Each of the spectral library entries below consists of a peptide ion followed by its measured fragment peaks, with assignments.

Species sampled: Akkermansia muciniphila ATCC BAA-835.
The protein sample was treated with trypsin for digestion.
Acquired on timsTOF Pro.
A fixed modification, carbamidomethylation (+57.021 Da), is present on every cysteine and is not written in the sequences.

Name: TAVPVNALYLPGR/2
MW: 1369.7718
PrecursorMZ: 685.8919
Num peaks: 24
272.1605 3 b3
311.1697 4 internal PVN
329.1924 5 y3
369.2125 2 b4
382.2080 3 internal PVNA
442.2766 6 y4
468.2806 1 b5
495.2906 4 internal PVNAL
605.3380 14 y5
653.3582 2 b7
658.3521 3 internal PVNALY
718.4227 8 y6
771.4354 2
789.4575 7 y7
903.5023 12 y8
929.5011 1 b9
1002.5705 4 y9
1013.5411 1
1081.5983 4
1099.6226 100 y10
1099.6445 3
1198.6924 17 y11
1353.7528 1
1370.7762 6 prec
Est. probability: 99%

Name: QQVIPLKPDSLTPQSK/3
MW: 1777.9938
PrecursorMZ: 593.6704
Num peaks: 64
234.1418 1 y2
311.1711 8
339.1621 22 b3-NH3
339.2383 9 internal PLK
341.2447 2
345.1778 2 y3-NH3
356.1909 3 b3
403.2302 2
424.2538 9
436.1783 1
441.2447 1 y4-H2O
451.2635 8 b4-H2O
452.2320 1
452.2457 4 b4-NH3
459.2538 23 y4
469.2781 5 b4
475.2774 2 y13 3+
486.7397 5
521.2101 2
539.3001 2
541.5877 2
542.7886 2
550.8013 6 y10 2+
552.2873 2
560.3046 4 y5
563.9816 2
575.2861 2
580.2219 2
581.9912 8
588.8007 2
607.3437 4 y11 2+
627.9330 2
638.3783 2
639.3500 2
648.7123 2
651.4188 2
652.3827 2
657.3800 2
661.3983 5 b6-H2O
678.4116 3
680.4173 3
703.3967 2 y13-H2O 2+
760.4199 3 y7
761.4065 3
761.8562 2
767.4410 3
789.4926 7 b7-H2O
824.4714 1
852.4839 2
854.4800 2
875.4447 2 y8
881.4911 2
885.4348 2
954.4847 2 y9-H2O
972.4803 9
972.4945 42 y9
1187.4628 8
1310.7257 85 y12
1423.8064 23 y13
1522.8818 20 y14
1650.9166 6 y15
1760.9829 100
1777.8232 5
1778.9916 22 prec
Est. probability: 99%

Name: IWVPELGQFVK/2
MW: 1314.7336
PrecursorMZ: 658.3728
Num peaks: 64
213.1367 2
245.1147 2
255.1473 3
258.1531 8
258.1607 5 internal WV-CO
272.1763 25 a2
282.1799 4
286.1553 3 internal WV
299.1749 2
300.1693 55 b2
312.1935 3
326.2117 2
338.2209 2
348.1971 2
383.1368 2
383.2111 2
393.2448 5 y3
397.2044 1 internal PELG
399.2351 23 b3
428.2585 1
459.2691 6
462.2381 2
497.2678 3
500.2922 1
508.7889 22 y9 2+
514.3022 2
522.3087 2
525.2630 9 internal PELGQ
544.2971 2
555.3215 2
556.3360 2
562.3260 2
578.3301 12 y5
585.8371 3
595.3293 2
624.3337 3
639.3620 3
649.7886 3
649.8370 3
651.2735 3
672.3290 7 internal PELGQF
691.4106 12 y6
693.3588 3
711.4376 2
724.8555 2
743.3995 4
771.3969 4
820.4510 6 y7
853.4467 2
871.4589 2
880.4018 2
900.4789 2 y8-NH3
906.4514 2 b8-NH3
917.1855 2
917.5043 100
917.5094 28 y8
917.5392 4
920.4415 1
921.2097 2
1016.5620 12 y9
1051.5490 2
1170.6096 2
1199.6758 2
1202.6621 3 y10
Est. probability: 99%